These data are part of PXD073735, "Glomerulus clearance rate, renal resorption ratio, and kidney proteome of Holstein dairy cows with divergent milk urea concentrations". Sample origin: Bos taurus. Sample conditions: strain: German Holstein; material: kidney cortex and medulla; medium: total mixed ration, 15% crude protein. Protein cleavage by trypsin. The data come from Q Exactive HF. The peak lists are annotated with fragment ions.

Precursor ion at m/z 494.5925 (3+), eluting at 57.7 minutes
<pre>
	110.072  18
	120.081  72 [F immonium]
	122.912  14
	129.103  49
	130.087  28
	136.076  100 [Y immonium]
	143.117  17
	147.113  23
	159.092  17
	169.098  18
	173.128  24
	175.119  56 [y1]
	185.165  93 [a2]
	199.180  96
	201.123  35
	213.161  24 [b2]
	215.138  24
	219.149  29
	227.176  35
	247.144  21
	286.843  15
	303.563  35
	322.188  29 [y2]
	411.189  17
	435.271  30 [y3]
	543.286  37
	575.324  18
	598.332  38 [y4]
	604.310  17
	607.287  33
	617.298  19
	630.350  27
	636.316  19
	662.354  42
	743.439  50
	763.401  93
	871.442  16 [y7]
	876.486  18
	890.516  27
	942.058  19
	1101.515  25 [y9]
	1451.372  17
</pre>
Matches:
  VIPATEGSEYLFR: 99%
Molecular formula: C68H104N16O21; Error: -0.4 ppm; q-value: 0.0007; Protein match: Cadherin related family member 2 (CDHR2, A0ABI0NJ88); Neutral mass: 1480.756 Da; Order not shown by the fragments: V1-I2, P3-A4, T5-E6, G7-E9